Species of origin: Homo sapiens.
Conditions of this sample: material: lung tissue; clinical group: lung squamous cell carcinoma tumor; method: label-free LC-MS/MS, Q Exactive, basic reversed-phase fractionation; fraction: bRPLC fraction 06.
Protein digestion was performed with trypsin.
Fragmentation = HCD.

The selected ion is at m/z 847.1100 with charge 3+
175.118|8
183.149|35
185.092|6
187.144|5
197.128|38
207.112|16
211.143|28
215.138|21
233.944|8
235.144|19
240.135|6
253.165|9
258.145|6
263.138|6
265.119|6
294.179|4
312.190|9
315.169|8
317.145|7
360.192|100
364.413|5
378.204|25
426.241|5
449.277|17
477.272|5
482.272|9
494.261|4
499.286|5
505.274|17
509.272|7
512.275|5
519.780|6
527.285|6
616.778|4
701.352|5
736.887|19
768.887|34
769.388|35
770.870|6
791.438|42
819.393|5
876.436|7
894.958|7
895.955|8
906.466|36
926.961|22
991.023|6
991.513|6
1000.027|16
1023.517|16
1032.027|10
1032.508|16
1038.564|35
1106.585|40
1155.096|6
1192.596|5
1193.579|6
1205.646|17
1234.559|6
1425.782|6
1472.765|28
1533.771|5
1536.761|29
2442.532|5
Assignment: ITYVPITGGTPSM(ox)VTVDGTKTQTR
Conf.: very high, 99%
Chemical formula: C109H183N29O38S; Calculated monoisotopic mass: 2538.3000 Da; Precursor error: +3.2 ppm; Intensity explained: 76%; Bonds covered: 12 of 23; Stretches of unproven order: I1-T2, P5-I6, G8-T10, P11-M13, T15-V16, G18-K20, T21-T23
Marked peaks: y_1 = 175.118, y_4 = 505.274, y_7 = 791.438, y_8 = 906.466, y_10 = 1106.585, y_11 = 1205.646, y_14 = 1536.761, y_14 2+ = 768.887, y_17 2+ = 876.436, y_18 2+ = 926.961, y_20 2+ = 1032.027, b_2 = 215.138, b_3 = 378.204, b_4 = 477.272, y_9-H2O 2+ = 494.261, y_14-CH4SO = 1472.765, y_14-CH4SO 2+ = 736.887, y_18-CH4SO 2+ = 894.958, y_20-CH4SO 2+ = 1000.027, y_20-NH3 2+ = 1023.517, b_2-H2O = 197.128, b_3-H2O = 360.192, a_2 = 187.144, a_4 = 449.277, internal-PI-CO = 183.149, internal-PS = 185.092, internal-PI = 211.143, internal-YV-CO = 235.144, internal-YV = 263.138, internal-TY = 265.119, internal-PIT-H2O = 294.179, internal-PIT = 312.190, internal-TGGT = 317.145, internal-PITGGT = 527.285, y_14 2+ iso1 = 769.388